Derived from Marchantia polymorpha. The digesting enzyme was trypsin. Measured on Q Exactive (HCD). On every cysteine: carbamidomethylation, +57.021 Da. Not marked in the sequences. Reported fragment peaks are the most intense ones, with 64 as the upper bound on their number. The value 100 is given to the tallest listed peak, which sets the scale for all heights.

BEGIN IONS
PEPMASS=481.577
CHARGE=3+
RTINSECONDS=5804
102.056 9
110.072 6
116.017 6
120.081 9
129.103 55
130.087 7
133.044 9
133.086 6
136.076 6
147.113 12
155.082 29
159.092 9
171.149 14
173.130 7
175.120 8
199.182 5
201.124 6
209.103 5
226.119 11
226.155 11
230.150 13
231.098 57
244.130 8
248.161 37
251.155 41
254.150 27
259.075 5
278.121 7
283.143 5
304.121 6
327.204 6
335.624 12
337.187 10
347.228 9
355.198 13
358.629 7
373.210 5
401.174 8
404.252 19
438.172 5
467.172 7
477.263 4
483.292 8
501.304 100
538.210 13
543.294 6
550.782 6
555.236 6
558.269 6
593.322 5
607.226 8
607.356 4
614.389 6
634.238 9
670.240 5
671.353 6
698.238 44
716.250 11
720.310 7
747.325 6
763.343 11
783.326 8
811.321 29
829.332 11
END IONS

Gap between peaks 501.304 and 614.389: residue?
With a residue mass of 113.084, leucine or isoleucine (L/I) matches the gap of 113.085.

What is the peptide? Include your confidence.
EM(+15.99)AHACLLPGVTK [very strong]

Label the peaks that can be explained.
147.113 y1+ | 248.161 y2+ | 347.228 y3+ | 404.252 y4+ | 501.304 y5+ | 251.155 y5++ | 614.389 y6+ | 716.250 b6+ | 358.629 b6++ | 829.332 b7+ | 129.103 y1-H2O+ | 130.087 y1-NH3+ | 230.150 y2-H2O+ | 483.292 y5-H2O+ | 259.075 b2-H2O+ | 467.172 b4-H2O+ | 538.210 b5-H2O+ | 698.238 b6-H2O+ | 811.321 b7-H2O+ | 102.056 a1+ | 155.082 int. PG | 173.130 int. VT-CO | 201.124 int. VT | 209.103 int. AH | 254.150 int. PGV | 355.198 int. PGVT | 110.072 imm H | 133.044 imm C(cam)

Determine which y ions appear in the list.
y1, y2, y3, y4, y5 and y6.